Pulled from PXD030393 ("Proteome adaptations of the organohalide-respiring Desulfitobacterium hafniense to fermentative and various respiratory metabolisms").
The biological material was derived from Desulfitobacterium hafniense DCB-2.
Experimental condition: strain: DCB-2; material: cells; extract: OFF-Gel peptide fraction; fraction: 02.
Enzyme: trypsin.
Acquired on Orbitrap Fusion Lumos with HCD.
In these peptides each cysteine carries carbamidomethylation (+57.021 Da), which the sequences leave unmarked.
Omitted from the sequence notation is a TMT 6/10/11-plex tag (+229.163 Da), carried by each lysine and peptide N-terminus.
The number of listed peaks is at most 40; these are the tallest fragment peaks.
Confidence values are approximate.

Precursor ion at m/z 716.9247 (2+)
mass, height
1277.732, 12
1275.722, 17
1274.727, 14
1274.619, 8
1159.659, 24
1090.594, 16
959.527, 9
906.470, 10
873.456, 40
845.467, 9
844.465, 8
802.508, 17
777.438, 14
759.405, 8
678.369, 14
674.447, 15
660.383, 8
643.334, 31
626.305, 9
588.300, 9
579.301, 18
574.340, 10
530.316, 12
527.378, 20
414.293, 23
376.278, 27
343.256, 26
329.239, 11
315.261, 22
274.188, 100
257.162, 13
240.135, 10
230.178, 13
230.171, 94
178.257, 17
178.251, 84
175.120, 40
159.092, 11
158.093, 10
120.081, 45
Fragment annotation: imm(F) at 120.08, y1-NH3 at 158.09, y1 at 175.12, tag ion at 230.17, y2-NH3 at 257.16, y2 at 274.19, a1 at 315.26, b1 at 343.26, b2 at 414.29, b3 at 527.38, b4 at 674.45, y7 at 759.41, b6 at 802.51, y8 at 906.47, y10 at 1090.59, b9 at 1159.66
Top hit: IALFAGLEDVR
How sure: secure, 99%
Molecular formula: C63[13C]4H110N15[15N]O18
Theoretical neutral mass: 1431.8289 Da
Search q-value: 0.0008
Precursor neutral mass: 1431.835 Da
Stretches of unproven order: A5-G6, L7-D9